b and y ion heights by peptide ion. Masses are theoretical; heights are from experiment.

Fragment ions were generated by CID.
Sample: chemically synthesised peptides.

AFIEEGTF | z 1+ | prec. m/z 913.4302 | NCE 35
332.197; 0.03 b3
453.198; 0.10 y4
461.239; 0.10 b4
582.241; 0.19 y5
590.282; 0.29 b5
647.304; 0.21 b6
695.325; 0.11 y6
748.351; 1.00 b7

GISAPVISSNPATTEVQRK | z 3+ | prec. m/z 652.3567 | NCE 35
265.674; 0.02 y4²⁺
329.182; 0.03 b4
572.309; 0.02 y10²⁺
615.826; 0.06 y11²⁺
638.387; 0.02 b7
659.383; 0.02 y5
715.884; 0.06 y13²⁺
765.418; 0.02 y14²⁺
813.944; 1.00 y15²⁺
849.463; 0.04 y16²⁺
892.979; 0.37 y17²⁺

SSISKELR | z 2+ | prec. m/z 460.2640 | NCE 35
175.119; 0.12 y1
273.174; 0.02 y4²⁺
288.203; 0.72 y2
316.666; 0.08 b6²⁺
373.208; 0.51 b7²⁺
375.187; 0.06 b4
417.246; 0.42 y3
503.282; 0.07 b5
545.341; 0.21 y4
632.325; 1.00 b6
745.409; 0.13 b7

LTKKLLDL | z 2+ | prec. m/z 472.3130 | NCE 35
215.139; 0.15 b2
247.129; 0.18 y2
343.234; 0.05 b3
349.252; 0.04 b6²⁺
360.213; 0.08 y3
365.247; 0.14 y6²⁺
406.766; 0.73 b7²⁺
415.771; 1.00 y7²⁺
584.413; 0.13 b5
601.392; 0.20 y5
697.497; 0.24 b6
729.487; 0.43 y6
812.524; 0.09 b7
830.535; 0.16 y7

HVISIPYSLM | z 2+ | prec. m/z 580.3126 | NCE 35
263.142; 0.10 y2
350.219; 0.10 b3
449.245; 0.13 b8²⁺
505.787; 0.44 b9²⁺
550.335; 0.77 b5
610.291; 1.00 y5
810.451; 0.18 b7
897.483; 0.23 b8
1010.567; 0.23 b9

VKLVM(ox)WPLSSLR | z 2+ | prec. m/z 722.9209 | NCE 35
228.171; 0.10 b2
288.203; 0.02 y2
341.255; 0.23 b3
375.235; 0.08 y3
387.223; 0.01 b6²⁺
429.745; 0.02 y7²⁺
435.749; 0.04 b7²⁺
440.323; 0.13 b4
462.267; 0.10 y4
492.291; 0.01 b8²⁺
503.263; 0.06 y8²⁺
535.807; 0.01 b9²⁺
552.797; 0.02 y9²⁺
575.351; 0.08 y5
579.323; 0.03 b10²⁺
587.359; 0.21 b5
609.339; 0.19 y10²⁺
635.865; 0.02 b11²⁺
672.404; 1.00 y6
673.387; 0.76 y11²⁺
773.438; 0.26 b6
858.483; 0.89 y7
870.491; 0.03 b7
983.575; 0.06 b8
1005.519; 0.93 y8
1070.607; 0.04 b9
1104.587; 0.58 y9
1157.639; 0.03 b10
1217.671; 0.77 y10
1270.723; 0.08 b11

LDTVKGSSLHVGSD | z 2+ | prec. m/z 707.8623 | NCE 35
221.077; 0.02 y2
229.118; 0.04 b2
278.098; 0.02 y3
330.166; 0.14 b3
357.674; 0.02 y7²⁺
377.167; 0.11 y4
401.190; 0.07 y8²⁺
429.234; 0.11 b4
429.701; 0.04 y9²⁺
493.749; 0.17 y10²⁺
514.226; 0.29 y5
519.783; 1.00 b10²⁺
543.283; 0.10 y11²⁺
557.329; 0.07 b5
569.317; 0.74 b11²⁺
593.807; 0.73 y12²⁺
597.828; 0.35 b12²⁺
614.351; 0.07 b6
627.310; 0.13 y6
641.344; 0.52 b13²⁺
651.320; 0.17 y13²⁺
701.383; 0.04 b7
714.342; 0.04 y7
788.415; 0.04 b8
801.374; 0.11 y8
858.395; 0.91 y9
901.499; 0.32 b9
986.490; 0.50 y10
1038.558; 0.45 b10
1085.559; 0.06 y11
1137.626; 0.05 b11
1186.606; 0.03 y12

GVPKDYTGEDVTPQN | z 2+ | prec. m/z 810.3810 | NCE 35
358.172; 0.41 y3
459.220; 0.15 y4
497.272; 0.01 b5
558.288; 0.01 y5
631.799; 0.02 b12²⁺
660.335; 0.04 b6
673.315; 0.05 y6
732.336; 1.00 y13²⁺
744.354; 0.12 b14²⁺
761.383; 0.05 b7
802.358; 0.03 y7
859.379; 0.05 y8
947.447; 0.10 b9
960.427; 0.05 y9
1062.474; 0.04 b10
1123.490; 0.01 y10
1161.542; 0.24 b11
1238.517; 0.02 y11
1262.590; 0.74 b12
1463.665; 0.02 y13

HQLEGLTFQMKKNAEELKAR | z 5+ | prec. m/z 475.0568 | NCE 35
244.171; 0.06 y4²⁺
246.156; 0.01 y2
254.629; 0.02 b4²⁺
266.125; 0.02 b2
353.537; 0.01 y9³⁺
374.251; 0.01 y3
379.209; 0.07 b3
390.206; 0.03 b7²⁺
439.915; 0.02 y11³⁺
465.754; 0.03 y8²⁺
482.601; 0.04 y12³⁺
487.335; 0.01 y4
508.251; 0.04 b4
531.624; 0.33 y13³⁺
565.273; 1.00 b5
593.849; 0.01 y10²⁺
603.001; 0.06 y15³⁺
616.378; 0.28 y5
622.008; 0.17 y16³⁺
628.981; 0.06 b16³⁺
659.369; 0.03 y11²⁺
665.023; 0.02 y17³⁺
678.357; 0.04 b6